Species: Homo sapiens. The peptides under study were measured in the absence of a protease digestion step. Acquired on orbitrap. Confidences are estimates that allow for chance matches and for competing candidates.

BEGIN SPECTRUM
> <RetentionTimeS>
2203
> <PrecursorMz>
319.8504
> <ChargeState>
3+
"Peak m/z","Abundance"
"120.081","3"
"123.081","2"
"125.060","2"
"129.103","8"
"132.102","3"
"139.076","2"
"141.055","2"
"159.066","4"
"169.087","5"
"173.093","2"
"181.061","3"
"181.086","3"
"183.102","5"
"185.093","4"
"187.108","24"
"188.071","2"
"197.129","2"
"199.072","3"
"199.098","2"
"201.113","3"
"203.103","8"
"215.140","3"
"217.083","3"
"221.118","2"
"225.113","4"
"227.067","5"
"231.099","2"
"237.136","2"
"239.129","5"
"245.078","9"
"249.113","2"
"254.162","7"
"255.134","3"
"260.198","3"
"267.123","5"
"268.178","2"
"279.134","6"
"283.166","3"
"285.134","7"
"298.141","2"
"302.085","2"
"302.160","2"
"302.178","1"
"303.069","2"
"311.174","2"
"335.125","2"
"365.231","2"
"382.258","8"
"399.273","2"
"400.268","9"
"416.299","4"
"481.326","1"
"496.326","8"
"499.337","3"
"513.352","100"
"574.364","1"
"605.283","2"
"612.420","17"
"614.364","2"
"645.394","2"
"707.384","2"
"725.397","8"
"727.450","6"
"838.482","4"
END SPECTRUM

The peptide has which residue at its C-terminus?
Leucine or isoleucine [L/I].

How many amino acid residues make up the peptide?
It contains 8 residues.

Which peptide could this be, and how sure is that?
TEDVPRKL, probability 99%

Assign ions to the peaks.
132.102 (y1) | 197.129 (int. VP) | 203.103 (a2) | 217.083 (int. ED-CO) | 227.067 (int. ED-H2O) | 231.099 (b2) | 245.078 (int. ED) | 254.162 (int. PR) | 260.198 (y2) | 382.258 (int. PRK) | 399.273 (y3-NH3) | 416.299 (y3) | 481.326 (int. VPRK) | 496.326 (y4-NH3) | 513.352 (y4) | 612.420 (y5) | 727.450 (y6) | 838.482 (y7-H2O)

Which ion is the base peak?
That's y4 at m/z 513.352, in other words the last 4 residues (PRKL), charge 1+.

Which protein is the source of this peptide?
Large ribosomal subunit protein eL6 (RPL6, Q02878), residues 118 to 125.

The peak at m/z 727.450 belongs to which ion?
m/z 727.450 = y6; the last 6 residues (DVPRKL), charge 1+.